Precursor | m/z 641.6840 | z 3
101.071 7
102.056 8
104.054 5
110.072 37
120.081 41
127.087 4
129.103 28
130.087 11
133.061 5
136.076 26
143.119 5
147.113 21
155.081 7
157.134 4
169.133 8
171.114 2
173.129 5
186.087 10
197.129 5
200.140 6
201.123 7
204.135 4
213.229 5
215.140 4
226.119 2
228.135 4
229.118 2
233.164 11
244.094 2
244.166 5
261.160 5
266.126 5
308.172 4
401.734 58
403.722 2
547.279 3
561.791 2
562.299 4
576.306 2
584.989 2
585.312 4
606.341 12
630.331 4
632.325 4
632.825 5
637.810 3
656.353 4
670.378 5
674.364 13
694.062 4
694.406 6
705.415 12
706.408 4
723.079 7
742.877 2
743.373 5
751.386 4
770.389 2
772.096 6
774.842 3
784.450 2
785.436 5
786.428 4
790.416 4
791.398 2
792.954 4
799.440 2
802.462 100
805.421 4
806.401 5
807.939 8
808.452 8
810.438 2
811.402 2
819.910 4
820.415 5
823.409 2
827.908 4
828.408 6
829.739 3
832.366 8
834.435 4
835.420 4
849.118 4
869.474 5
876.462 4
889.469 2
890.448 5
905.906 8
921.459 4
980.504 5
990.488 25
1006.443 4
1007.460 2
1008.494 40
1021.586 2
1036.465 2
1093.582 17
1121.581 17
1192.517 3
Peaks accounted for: 147.113: y1, 606.341: y5, 705.415: y6, 802.462: y7, 401.734: y7(2+), 869.474: y15(2+), 186.087: b2, 834.435: b7, 921.459: b8, 1008.494: b9, 1121.581: b10, 129.103: y1-H2O, 130.087: y1-NH3, 784.450: y7-H2O, 785.436: y7-NH3, 990.488: b9-H2O, 980.504: a9, 1093.582: a10, 169.133: PV-CO internal, 173.129: SI-CO internal, 197.129: PV internal, 201.123: SI internal, 656.353: PVSRIC internal, 104.054: immonium M, 120.081: immonium F
Rank 1: ANMLRTFSSIPVSRICK (very strong, 99%)
PTMs: none; Mass error: +3.7 ppm; Matched intensity: 55%; Bonds covered: 8 of 16; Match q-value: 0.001; From protein: Cytoplasmic dynein 1 heavy chain 1 (Dync1h1, Q9JHU4); Location: 4153-4169; Taxon: Mus musculus; Residues whose order the peaks leave open: A1-N2, M3-F7, S13-C16

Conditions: This sample is of Mus musculus origin. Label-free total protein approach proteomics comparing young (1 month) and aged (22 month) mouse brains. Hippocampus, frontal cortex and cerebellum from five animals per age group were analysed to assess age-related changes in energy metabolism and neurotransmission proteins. Sample details: strain: C57BL/10J; extract: SDS lysate, MED FASP LysC and trypsin digest. The digest was prepared with trypsin. The peptide ions were fragmented by HCD; the mass spectrometer was Q Exactive HF.